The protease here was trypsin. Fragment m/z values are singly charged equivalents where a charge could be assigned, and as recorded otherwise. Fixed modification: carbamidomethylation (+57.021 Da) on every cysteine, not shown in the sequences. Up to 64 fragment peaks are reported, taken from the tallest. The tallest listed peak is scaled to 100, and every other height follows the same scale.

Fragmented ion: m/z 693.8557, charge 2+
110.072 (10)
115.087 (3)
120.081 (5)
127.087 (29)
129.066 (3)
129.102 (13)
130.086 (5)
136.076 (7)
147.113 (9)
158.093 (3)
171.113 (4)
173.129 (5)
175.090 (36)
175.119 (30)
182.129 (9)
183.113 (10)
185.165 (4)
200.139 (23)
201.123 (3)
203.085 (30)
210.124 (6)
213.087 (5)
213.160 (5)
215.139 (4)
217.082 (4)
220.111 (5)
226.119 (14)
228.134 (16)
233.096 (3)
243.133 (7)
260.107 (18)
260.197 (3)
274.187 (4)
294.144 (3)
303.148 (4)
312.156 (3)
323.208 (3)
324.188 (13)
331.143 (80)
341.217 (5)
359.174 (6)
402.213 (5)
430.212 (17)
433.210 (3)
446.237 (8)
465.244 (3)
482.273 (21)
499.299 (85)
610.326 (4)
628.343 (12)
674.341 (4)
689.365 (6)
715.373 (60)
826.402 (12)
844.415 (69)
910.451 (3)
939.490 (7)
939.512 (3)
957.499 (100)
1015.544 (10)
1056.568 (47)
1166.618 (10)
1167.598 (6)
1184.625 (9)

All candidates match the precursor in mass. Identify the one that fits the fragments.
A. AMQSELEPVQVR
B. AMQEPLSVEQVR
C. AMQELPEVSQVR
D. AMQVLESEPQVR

D = AMQVLESEPQVR. Tally of matched b and y ions: 6 for A, 6 for B, 6 for C and 12 for D.

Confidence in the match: secure, 99%
Fragment annotation: {"y1 +R": 175.119, "y2 +V": 274.187, "y4 +PQ": 499.299, "y5 +E": 628.343, "y6 +S": 715.373, "y7 +E": 844.415, "y8 +L": 957.499, "y9 +V": 1056.568, "y10 +Q": 1184.625, "b2 +AM": 203.085, "b3 +Q": 331.143, "b4 +V": 430.212, "y1-17": 158.093, "y4-17": 482.273, "y5-18": 610.326, "y7-18": 826.402, "y8-18": 939.490, "y10-18": 1166.618, "y10-17": 1167.598, "a2": 175.090, "a3": 303.148, "int VL-28": 185.165, "int QV-28": 200.139, "int VL": 213.160, "int LE-28": 215.139, "int ES": 217.082, "int PQ": 226.119, "int QV": 228.134, "int LE": 243.133, "int MQ": 260.107, "int QVL": 341.217, "int MQV": 359.174}